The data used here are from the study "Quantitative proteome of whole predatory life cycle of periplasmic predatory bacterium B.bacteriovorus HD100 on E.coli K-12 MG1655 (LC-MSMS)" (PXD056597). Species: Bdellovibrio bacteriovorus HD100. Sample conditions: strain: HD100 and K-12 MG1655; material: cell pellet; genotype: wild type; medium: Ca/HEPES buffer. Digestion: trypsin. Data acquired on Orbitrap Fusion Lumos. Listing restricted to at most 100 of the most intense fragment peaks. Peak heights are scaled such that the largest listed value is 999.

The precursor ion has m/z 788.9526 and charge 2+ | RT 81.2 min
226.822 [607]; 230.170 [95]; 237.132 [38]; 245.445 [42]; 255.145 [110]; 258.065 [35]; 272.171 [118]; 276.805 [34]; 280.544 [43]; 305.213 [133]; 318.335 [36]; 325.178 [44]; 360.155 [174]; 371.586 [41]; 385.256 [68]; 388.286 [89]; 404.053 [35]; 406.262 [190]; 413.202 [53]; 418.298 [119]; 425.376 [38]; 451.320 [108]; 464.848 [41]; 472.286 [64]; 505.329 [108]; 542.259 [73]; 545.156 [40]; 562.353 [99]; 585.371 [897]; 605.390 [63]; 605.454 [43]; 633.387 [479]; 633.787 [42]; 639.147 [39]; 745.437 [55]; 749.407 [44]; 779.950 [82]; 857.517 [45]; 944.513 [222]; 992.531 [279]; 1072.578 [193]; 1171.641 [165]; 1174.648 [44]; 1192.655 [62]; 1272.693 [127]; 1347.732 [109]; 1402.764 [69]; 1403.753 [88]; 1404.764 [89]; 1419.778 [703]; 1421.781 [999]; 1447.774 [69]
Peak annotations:
y2	272.171
y3	385.256
y4	472.286
y5	585.371
y8	944.513
y10	1072.578
y11	1171.641
b1	406.262
b2	505.329
b3	562.353
b4	633.387
b7	992.531
b9	1192.655
y2-NH3	255.145
b9-H2O	1174.648
a4	605.390
precursor-H2O^2+	779.950
int(PFD)	360.155
cleaved tag	305.213
Shortlist:
  [TMTpro]-TVGAPFDLSLPR, very high, 99%
Elemental formula: C66[13C]7H118N16[15N]2O20
Matched intensity: 46%
Bonds covered: 8 of 11
Observed mass: 1575.891 Da
Order not shown by the fragments: P5-D7, P11-R12